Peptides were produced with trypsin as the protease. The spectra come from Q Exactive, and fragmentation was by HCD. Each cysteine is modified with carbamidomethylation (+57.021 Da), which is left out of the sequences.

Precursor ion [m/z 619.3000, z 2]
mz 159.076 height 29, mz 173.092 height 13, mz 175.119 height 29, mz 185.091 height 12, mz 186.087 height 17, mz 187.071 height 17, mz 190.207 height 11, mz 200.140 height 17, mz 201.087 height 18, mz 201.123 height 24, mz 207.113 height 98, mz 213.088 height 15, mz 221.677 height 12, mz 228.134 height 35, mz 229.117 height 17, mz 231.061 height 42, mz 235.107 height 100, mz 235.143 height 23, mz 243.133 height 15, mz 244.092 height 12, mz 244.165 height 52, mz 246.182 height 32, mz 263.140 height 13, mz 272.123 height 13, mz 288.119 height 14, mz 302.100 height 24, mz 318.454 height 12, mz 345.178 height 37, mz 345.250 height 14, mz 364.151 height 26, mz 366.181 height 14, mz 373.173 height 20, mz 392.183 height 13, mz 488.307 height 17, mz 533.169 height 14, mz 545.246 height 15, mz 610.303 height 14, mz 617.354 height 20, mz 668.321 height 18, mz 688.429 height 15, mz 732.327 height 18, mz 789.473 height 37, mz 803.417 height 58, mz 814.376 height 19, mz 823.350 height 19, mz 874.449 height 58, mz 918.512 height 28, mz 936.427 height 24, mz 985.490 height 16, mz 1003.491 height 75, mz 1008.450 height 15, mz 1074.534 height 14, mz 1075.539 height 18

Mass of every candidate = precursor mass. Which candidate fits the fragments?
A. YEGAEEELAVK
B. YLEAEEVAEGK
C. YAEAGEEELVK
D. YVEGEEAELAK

Option C. Matches (b and y ions) = 2 for A, 1 for B, 9 for C and 3 for D.

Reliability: 99%
Marked peaks:
  235.107 b2
  207.113 a2
  1003.491 y9
  803.417 y7
  874.449 y8
  246.182 y2
  364.151 b3
  617.354 y5
  1075.539 y10+i
  488.307 y4
  985.490 y9-18
  1074.534 y10
  610.303 p-18(2+)
  272.123 internal-AEA